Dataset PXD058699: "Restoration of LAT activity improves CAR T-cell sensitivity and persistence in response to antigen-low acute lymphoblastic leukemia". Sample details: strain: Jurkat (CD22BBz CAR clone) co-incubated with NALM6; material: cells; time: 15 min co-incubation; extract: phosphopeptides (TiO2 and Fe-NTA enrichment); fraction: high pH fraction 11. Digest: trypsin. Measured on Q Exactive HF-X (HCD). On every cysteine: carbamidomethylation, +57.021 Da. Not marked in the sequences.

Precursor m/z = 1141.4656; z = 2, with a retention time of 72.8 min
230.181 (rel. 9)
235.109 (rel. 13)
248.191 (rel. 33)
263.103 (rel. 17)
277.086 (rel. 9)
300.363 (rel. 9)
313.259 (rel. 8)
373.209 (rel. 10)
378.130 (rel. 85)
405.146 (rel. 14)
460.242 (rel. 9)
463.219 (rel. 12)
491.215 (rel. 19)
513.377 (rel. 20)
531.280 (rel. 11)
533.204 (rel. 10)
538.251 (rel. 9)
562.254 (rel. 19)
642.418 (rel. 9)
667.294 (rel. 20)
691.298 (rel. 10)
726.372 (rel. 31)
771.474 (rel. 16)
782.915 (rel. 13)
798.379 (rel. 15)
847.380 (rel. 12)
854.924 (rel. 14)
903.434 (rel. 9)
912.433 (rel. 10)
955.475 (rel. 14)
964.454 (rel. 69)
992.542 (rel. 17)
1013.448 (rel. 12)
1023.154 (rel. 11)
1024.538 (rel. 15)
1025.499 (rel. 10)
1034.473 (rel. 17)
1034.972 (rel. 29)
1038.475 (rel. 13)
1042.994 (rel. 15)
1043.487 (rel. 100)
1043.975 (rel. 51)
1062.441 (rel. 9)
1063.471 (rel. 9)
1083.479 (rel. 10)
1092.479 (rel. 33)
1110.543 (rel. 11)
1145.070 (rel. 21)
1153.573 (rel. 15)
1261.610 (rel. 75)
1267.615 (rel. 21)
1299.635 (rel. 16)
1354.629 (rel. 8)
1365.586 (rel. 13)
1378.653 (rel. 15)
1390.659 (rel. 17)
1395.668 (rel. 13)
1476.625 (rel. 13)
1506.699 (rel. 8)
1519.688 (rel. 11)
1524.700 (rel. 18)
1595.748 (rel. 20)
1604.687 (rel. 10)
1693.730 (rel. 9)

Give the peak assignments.
313.259 -> y2 +R[+6.0201]K[+4.0251], 513.377 -> y4 +SL, 642.418 -> y5 +E, 263.103 -> b2 +DF, 378.130 -> b3 +D, 491.215 -> b4 +I, 562.254 -> b5 +A, 691.298 -> b6 +E, 1062.441 -> b9 +QNE, 1365.586 -> y11-H3PO4, 1693.730 -> y14-H3PO4, 847.380 -> y14-H3PO4^2, 1034.972 -> y17-H3PO4^2, 235.109 -> a2, 463.219 -> a4, 1092.479 -> p-H3PO4^2

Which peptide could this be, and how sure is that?
DFDIAEQNES[+79.9663]S[+79.9663]DEESLR[+6.0201]K[+4.0251] - confident

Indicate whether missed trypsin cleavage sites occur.
It has none.

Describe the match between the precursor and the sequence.
The theoretical value, m/z 1141.4608, yields a relative error of +4.2 ppm.